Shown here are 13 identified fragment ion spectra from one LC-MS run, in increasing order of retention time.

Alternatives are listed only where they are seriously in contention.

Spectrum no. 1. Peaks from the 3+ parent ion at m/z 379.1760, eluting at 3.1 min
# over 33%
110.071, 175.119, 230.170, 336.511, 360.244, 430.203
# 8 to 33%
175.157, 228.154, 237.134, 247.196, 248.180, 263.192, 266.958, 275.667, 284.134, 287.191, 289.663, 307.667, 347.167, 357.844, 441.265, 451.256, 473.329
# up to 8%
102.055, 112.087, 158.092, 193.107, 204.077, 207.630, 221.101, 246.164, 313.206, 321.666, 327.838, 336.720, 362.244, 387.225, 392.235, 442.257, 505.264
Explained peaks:
- 175.119: y1 +R
- 347.167: y3 +GD
- 505.264: b3 +[TMT6plex]-M[Oxidation]AG
- 321.666: b4++ +H
- 158.092: y1-NH3
- 430.203: y4-CH4SO
- 441.265: b3-CH4SO
- 357.844: parent-CH4SO+++
- 110.071: imm(H)
- 112.087: imm(R-NH3)
- 230.170: whole tag
Likeliest peptide: [TMT6plex]-M[Oxidation]AGHM[Oxidation]GDR, 0.95

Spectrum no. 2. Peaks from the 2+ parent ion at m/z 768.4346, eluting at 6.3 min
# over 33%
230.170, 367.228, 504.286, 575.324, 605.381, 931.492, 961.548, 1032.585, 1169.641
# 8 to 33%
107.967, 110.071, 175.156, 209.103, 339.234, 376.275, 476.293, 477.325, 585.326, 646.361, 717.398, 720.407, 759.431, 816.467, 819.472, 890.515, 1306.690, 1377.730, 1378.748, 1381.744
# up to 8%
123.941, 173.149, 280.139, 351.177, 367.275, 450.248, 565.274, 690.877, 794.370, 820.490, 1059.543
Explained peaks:
- 376.275: y1 +K[TMT6plex]
- 477.325: y2 +T
- 605.381: y4 +GA
- 720.407: y5 +D
- 819.472: y6 +V
- 890.515: y7 +A
- 961.548: y8 +A
- 1032.585: y9 +A
- 1169.641: y10 +H
- 585.326: y10++
- 367.228: b1 +[TMT6plex]-H
- 504.286: b2 +H
- 575.324: b3 +A
- 646.361: b4 +A
- 717.398: b5 +A
- 816.467: b6 +V
- 931.492: b7 +D
- 1059.543: b9 +GA
- 339.234: a1
- 476.293: a2
- 759.431: parent-H2O++
- 209.103: int(HA)
- 280.139: int(HAA)
- 351.177: int(HAAA)
- 110.071: imm(H)
- 230.170: whole tag
Likeliest peptide: [TMT6plex]-HHAAAVDGATK[TMT6plex], 0.99

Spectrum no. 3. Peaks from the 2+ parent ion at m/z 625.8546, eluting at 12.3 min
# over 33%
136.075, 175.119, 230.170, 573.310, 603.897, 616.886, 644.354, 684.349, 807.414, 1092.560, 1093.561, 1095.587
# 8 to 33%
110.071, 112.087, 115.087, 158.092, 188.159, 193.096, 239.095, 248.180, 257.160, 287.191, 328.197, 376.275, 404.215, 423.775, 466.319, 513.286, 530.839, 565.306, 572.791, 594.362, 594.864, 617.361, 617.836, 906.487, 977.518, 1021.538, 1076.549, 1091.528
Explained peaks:
- 175.119: y1 +R
- 287.191: b1 +[TMT6plex]-G
- 573.310: b4 +SQA
- 644.354: b5 +A
- 807.414: b6 +Y
- 906.487: b7 +V
- 977.518: b8 +A
- 158.092: y1-NH3
- 257.160: y2-NH3
- 328.197: y3-NH3
- 112.087: imm(R-NH3)
- 136.075: imm(Y)
- 230.170: whole tag
Likeliest peptide: [TMT6plex]-GSQAAYVAVR, 0.99

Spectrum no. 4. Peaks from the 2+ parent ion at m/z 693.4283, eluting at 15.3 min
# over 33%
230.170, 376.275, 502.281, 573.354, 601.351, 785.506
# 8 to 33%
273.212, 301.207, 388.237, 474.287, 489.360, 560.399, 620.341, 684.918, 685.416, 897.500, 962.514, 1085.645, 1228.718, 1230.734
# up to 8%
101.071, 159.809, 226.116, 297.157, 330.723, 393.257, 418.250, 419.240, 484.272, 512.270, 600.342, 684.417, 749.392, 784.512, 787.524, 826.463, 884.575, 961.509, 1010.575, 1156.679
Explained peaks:
- 376.275: y1 +K[TMT6plex]
- 489.360: y2 +L
- 560.399: y3 +A
- 785.506: y5 +PQ
- 393.257: y5++
- 884.575: y6 +V
- 1085.645: y8 +SN
- 301.207: b1 +[TMT6plex]-A
- 388.237: b2 +S
- 502.281: b3 +N
- 601.351: b4 +V
- 826.463: b6 +PQ
- 897.500: b7 +A
- 1010.575: b8 +L
- 484.272: b3-H2O
- 273.212: a1
- 474.287: a3
- 573.354: a4
- 684.417: parent-H2O++
- 684.918: parent-NH3++
- 226.116: int(PQ)
- 297.157: int(PQA)
- 101.071: imm(Q)
- 230.170: whole tag
- 685.416: parent-NH3++ isotope
Likeliest peptide: [TMT6plex]-ASNVPQALK[TMT6plex], 0.99

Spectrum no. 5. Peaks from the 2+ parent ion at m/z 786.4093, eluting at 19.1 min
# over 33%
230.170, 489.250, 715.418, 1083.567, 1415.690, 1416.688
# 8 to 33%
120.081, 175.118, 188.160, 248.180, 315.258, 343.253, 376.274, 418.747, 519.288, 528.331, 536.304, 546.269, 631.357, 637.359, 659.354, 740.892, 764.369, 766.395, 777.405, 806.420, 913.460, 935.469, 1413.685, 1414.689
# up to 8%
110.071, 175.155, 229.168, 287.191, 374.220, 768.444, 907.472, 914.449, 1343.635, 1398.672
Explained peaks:
- 376.274: y1 +K[TMT6plex]
- 536.304: y2 +C[Carbamidomethyl]
- 766.395: y4 +ET
- 913.460: y5 +F
- 1083.567: y7 +GL
- 287.191: b1 +[TMT6plex]-G
- 374.220: b2 +S
- 489.250: b3 +D
- 546.269: b4 +G
- 659.354: b5 +L
- 806.420: b6 +F
- 935.469: b7 +E
- 631.357: a5
- 907.472: a7
- 777.405: parent-H2O++
- 120.081: imm(F)
- 230.170: whole tag
Likeliest peptide: [TMT6plex]-GSDGLFETC[Carbamidomethyl]K[TMT6plex], 0.99

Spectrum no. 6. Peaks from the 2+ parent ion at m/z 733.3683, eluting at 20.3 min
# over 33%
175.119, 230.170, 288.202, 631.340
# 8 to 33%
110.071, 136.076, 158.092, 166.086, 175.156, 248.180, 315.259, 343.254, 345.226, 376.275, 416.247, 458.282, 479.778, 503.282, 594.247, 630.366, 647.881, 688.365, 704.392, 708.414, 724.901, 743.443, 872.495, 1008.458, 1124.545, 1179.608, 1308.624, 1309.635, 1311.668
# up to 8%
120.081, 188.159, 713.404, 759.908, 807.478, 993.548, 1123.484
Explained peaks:
- 175.119: y1 +R
- 594.247: y4 +C[Carbamidomethyl]QM
- 1008.458: y8
- 1123.484: y9 +D
- 343.254: b1 +[TMT6plex]-L
- 458.282: b2 +D
- 630.366: b4 +TA
- 743.443: b5 +L
- 872.495: b6 +E
- 158.092: y1-NH3
- 315.259: a1
- 230.170: whole tag
Likeliest peptide: [TMT6plex]-LDTALEC[Carbamidomethyl]QMR, 0.99

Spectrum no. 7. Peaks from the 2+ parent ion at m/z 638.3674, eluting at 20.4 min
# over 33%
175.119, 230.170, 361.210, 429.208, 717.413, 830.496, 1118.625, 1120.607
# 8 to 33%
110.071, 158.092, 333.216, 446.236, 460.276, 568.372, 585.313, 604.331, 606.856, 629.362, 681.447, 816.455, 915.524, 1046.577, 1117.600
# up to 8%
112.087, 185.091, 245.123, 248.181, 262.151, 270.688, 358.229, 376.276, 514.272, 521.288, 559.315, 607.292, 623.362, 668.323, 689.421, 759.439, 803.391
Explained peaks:
- 175.119: y1 +R
- 262.151: y2 +S
- 446.236: y4 +PS
- 559.315: y5 +I
- 759.439: y7 +SI
- 816.455: y8 +G
- 915.524: y9 +V
- 361.210: b1 +[TMT6plex]-M
- 460.276: b2 +V
- 604.331: b4 +GS
- 717.413: b5 +I
- 830.496: b6 +I
- 158.092: y1-NH3
- 245.123: y2-NH3
- 429.208: y4-NH3
- 333.216: a1
- 689.421: a5
- 629.362: parent-H2O++
- 185.091: int(PS)
- 112.087: imm(R-NH3)
- 230.170: whole tag
Likeliest peptide: [TMT6plex]-MVGSIIPSSR, 0.99

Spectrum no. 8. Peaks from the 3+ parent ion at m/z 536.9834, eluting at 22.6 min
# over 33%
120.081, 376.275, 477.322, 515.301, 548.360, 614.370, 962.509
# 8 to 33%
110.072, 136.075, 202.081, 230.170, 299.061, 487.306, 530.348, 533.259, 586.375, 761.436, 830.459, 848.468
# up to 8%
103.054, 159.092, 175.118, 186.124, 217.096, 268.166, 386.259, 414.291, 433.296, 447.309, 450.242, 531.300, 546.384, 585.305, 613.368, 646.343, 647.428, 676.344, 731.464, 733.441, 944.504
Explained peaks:
- 376.275: y1 +K[TMT6plex]
- 477.322: y2 +T
- 548.360: y3 +A
- 647.428: y4 +V
- 386.259: b2 +[TMT6plex]-VG
- 515.301: b3 +E
- 614.370: b4 +V
- 761.436: b5 +F
- 848.468: b6 +S
- 962.509: b7 +N
- 530.348: y3-H2O
- 830.459: b6-H2O
- 944.504: b7-H2O
- 487.306: a3
- 586.375: a4
- 733.441: a5
- 202.081: int(SN)
- 120.081: imm(F)
- 230.170: whole tag
Likeliest peptide: [TMT6plex]-VGEVFSNVATK[TMT6plex], 0.99

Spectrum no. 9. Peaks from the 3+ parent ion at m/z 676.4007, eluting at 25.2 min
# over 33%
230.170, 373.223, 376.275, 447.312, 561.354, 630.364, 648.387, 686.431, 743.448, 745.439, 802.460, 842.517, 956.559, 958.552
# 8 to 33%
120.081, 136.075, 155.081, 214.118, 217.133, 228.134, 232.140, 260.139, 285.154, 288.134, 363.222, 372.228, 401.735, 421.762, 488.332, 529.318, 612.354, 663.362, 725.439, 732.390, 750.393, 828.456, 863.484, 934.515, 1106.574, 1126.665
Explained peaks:
- 376.275: y1 +K[TMT6plex]
- 447.312: y2 +A
- 561.354: y3 +N
- 648.387: y4 +S
- 745.439: y5 +P
- 373.223: y5++
- 802.460: y6 +G
- 401.735: y6++
- 958.552: y8 +GV
- 529.318: b3 +[TMT6plex]-EGI
- 630.364: b4 +T
- 743.448: b5 +L
- 842.517: b6 +V
- 956.559: b7 +N
- 1126.665: b9 +IG
- 612.354: b4-H2O
- 725.439: b5-H2O
- 155.081: int(GP)
- 214.118: int(VN)
- 228.134: int(NI)
- 285.154: int(NIG)
- 230.170: whole tag
Likeliest peptide: [TMT6plex]-EGITLVNIGVGPSNAK[TMT6plex], 0.99

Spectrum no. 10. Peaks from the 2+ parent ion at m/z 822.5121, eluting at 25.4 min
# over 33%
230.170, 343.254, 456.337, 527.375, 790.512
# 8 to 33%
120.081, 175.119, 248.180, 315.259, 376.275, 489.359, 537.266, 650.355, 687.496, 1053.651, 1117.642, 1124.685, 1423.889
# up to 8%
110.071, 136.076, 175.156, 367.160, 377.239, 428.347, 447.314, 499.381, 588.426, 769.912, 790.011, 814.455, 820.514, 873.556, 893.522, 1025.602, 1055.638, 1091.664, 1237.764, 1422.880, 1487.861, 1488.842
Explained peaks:
- 376.275: y1 +K[TMT6plex]
- 489.359: y2 +L
- 588.426: y3 +V
- 687.496: y4 +V
- 873.556: y6 +AD
- 1117.642: y8 +PM[Oxidation]
- 343.254: b1 +[TMT6plex]-I
- 456.337: b2 +L
- 527.375: b3 +A
- 1053.651: y8-CH4SO
- 1124.685: y9-CH4SO
- 1237.764: y10-CH4SO
- 893.522: b7-CH4SO
- 1091.664: b9-CH4SO
- 315.259: a1
- 428.347: a2
- 499.381: a3
- 790.512: parent-CH4SO++
- 230.170: whole tag
Likeliest peptide: [TMT6plex]-ILAPM[Oxidation]ADVVLK[TMT6plex], 0.99

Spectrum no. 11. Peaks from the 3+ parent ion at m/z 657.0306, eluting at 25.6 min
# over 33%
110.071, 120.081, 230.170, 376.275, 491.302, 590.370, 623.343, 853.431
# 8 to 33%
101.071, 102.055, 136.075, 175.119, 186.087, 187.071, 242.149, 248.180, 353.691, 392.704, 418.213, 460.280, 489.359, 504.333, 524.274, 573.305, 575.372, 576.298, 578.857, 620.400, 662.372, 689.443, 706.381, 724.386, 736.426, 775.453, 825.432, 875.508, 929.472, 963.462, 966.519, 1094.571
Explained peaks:
- 376.275: y1 +K[TMT6plex]
- 491.302: y2 +D
- 590.370: y3 +V
- 689.443: y4 +V
- 875.508: y6 +GE
- 524.274: b2 +[TMT6plex]-YM
- 623.343: b3 +V
- 724.386: b4 +T
- 853.431: b5 +E
- 966.519: b6 +L
- 1094.571: b7 +Q
- 706.381: b4-H2O
- 825.432: a5
- 186.087: int(QG)
- 187.071: int(GE)
- 242.149: int(LQ)
- 101.071: imm(Q)
- 102.055: imm(E)
- 136.075: imm(Y)
- 230.170: whole tag
Likeliest peptide: [TMT6plex]-YMVTELQGEVVDK[TMT6plex], 0.99

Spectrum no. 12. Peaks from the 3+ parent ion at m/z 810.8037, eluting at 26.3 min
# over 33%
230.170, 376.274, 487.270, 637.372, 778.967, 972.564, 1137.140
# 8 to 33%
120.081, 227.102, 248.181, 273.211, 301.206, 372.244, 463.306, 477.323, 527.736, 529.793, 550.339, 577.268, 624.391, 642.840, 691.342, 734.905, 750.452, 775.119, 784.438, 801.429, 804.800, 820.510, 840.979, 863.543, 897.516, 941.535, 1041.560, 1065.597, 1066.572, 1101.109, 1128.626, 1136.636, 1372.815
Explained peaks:
- 376.274: y1 +K[TMT6plex]
- 463.306: y2 +S
- 550.339: y3 +S
- 637.372: y4 +S
- 750.452: y5 +L
- 863.543: y6 +L
- 1372.815: y11
- 972.564: y17++
- 1065.597: y19++ +AD
- 301.206: b1 +[TMT6plex]-A
- 372.244: b2 +A
- 487.270: b3 +D
- 801.429: b7
- 529.793: b9++ +TR
- 642.840: b11++ +PE
- 734.905: b13++ +LA
- 784.438: b14++ +V
- 840.979: b15++ +L
- 897.516: b16++ +L
- 1041.560: b9-NH3
- 273.211: a1
- 804.800: parent-H2O+++
- 227.102: int(PE)
- 230.170: whole tag
Likeliest peptide: [TMT6plex]-AADGSGLTRPELAVLLSSSK[TMT6plex], 0.99

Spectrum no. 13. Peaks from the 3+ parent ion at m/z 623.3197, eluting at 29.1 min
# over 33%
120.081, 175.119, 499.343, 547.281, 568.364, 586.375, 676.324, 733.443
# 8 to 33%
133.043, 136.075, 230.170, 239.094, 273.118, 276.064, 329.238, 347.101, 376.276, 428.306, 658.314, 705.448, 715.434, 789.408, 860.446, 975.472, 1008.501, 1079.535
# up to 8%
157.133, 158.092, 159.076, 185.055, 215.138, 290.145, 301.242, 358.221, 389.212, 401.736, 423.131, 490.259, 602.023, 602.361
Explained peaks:
- 175.119: y1 +R
- 290.145: y2 +D
- 389.212: y3 +V
- 490.259: y4 +T
- 547.281: y5 +G
- 676.324: y6 +E
- 789.408: y7 +L
- 860.446: y8 +A
- 975.472: y9 +D
- 329.238: b1 +[TMT6plex]-V
- 428.306: b2 +V
- 499.343: b3 +A
- 586.375: b4 +S
- 733.443: b5 +F
- 1008.501: b7 +C[Carbamidomethyl]D
- 1079.535: b8 +A
- 158.092: y1-NH3
- 273.118: y2-NH3
- 658.314: y6-H2O
- 568.364: b4-H2O
- 715.434: b5-H2O
- 301.242: a1
- 705.448: a5
- 159.076: int(AS)
- 276.064: int(C[Carbamidomethyl]D)
- 347.101: int(C[Carbamidomethyl]DA)
- 423.131: int(FC[Carbamidomethyl]D)
- 120.081: imm(F)
- 133.043: imm(C(cam))
- 230.170: whole tag
Likeliest peptide: [TMT6plex]-VVASFC[Carbamidomethyl]DALEGTVDR, 0.99

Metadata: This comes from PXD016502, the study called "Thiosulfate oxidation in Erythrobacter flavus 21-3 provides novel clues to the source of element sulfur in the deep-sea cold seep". The sample under study is from Qipengyuania flava. Cells lysed in 8 M urea with sonication, reduced, alkylated and digested with trypsin; TMT labelled; high-pH reversed-phase fractionation into 18 fractions; nanoLC-MS/MS on a Q Exactive Plus with an EASY-nLC 1000. Recorded for this sample: strain: 21-3; genome: CP032228; material: cells; genotype: wild type; medium: 2216E marine broth in artificial seawater. Peptides were produced with trypsin as the protease. Acquisition: HCD on Q Exactive Plus.